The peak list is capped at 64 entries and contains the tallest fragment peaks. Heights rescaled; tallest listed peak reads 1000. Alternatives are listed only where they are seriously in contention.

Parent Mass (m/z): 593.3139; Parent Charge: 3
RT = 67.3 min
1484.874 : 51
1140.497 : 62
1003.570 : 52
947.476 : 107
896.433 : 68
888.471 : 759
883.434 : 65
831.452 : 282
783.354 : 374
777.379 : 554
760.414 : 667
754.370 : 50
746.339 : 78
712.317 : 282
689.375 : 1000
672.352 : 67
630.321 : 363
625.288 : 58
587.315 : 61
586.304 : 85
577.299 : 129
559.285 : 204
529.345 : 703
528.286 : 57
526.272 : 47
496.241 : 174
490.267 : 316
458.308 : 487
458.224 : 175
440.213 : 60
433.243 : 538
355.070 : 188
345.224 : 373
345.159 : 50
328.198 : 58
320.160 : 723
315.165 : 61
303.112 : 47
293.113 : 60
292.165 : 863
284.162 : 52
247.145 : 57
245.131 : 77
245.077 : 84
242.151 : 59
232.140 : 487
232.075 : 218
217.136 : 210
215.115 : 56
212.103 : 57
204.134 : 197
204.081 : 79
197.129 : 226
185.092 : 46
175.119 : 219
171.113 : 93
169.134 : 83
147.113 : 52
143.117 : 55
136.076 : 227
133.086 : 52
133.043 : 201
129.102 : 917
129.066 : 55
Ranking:
- [+57.0215]-VYLGSAELGAAC[+57.0215]ALLGR	0.75
Observed mass: 1776.920 Da
Marked peaks:
1484.874 : 51 "?"
1140.497 : 62 "?"
1003.570 : 52 "?"
947.476 : 107 "b9"
896.433 : 68 "?"
888.471 : 759 "y9"
883.434 : 65 "?"
831.452 : 282 "y8"
783.354 : 374 "?"
777.379 : 554 "b7"
760.414 : 667 "y7"
754.370 : 50 "?"
746.339 : 78 "?"
712.317 : 282 "?"
689.375 : 1000 "y6"
672.352 : 67 "y6-NH3"
630.321 : 363 "b6-H2O"
625.288 : 58 "?"
587.315 : 61 "prec-H2O(3+)"
586.304 : 85 "?"
577.299 : 129 "b5"
559.285 : 204 "b5-H2O"
529.345 : 703 "y5"
528.286 : 57 "?"
526.272 : 47 "?"
496.241 : 174 "?"
490.267 : 316 "b4"
458.308 : 487 "y4"
458.224 : 175 "?"
440.213 : 60 "?"
433.243 : 538 "b3"
355.070 : 188 "?"
345.224 : 373 "y3"
345.159 : 50 "C[+57.0215]AL internal"
328.198 : 58 "y3-NH3"
320.160 : 723 "b2"
315.165 : 61 "?"
303.112 : 47 "AAC[+57.0215] internal"
293.113 : 60 "?"
292.165 : 863 "a2"
284.162 : 52 "?"
247.145 : 57 "?"
245.131 : 77 "?"
245.077 : 84 "?"
242.151 : 59 "LGA internal"
232.140 : 487 "y2"
232.075 : 218 "AC[+57.0215] internal"
217.136 : 210 "?"
215.115 : 56 "y2-NH3"
212.103 : 57 "?"
204.134 : 197 "?"
204.081 : 79 "AC[+57.0215]-CO internal"
197.129 : 226 "?"
185.092 : 46 "?"
175.119 : 219 "y1"
171.113 : 93 "LG internal"
169.134 : 83 "?"
147.113 : 52 "?"
143.117 : 55 "LG-CO internal"
136.076 : 227 "imm(Y)"
133.086 : 52 "?"
133.043 : 201 "imm(C(cam))"
129.102 : 917 "a1"
129.066 : 55 "GA internal"

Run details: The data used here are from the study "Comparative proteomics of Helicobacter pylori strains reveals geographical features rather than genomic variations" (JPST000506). Sample conditions: organism: Helicobacter pylori. Enzyme used for proteolysis: trypsin.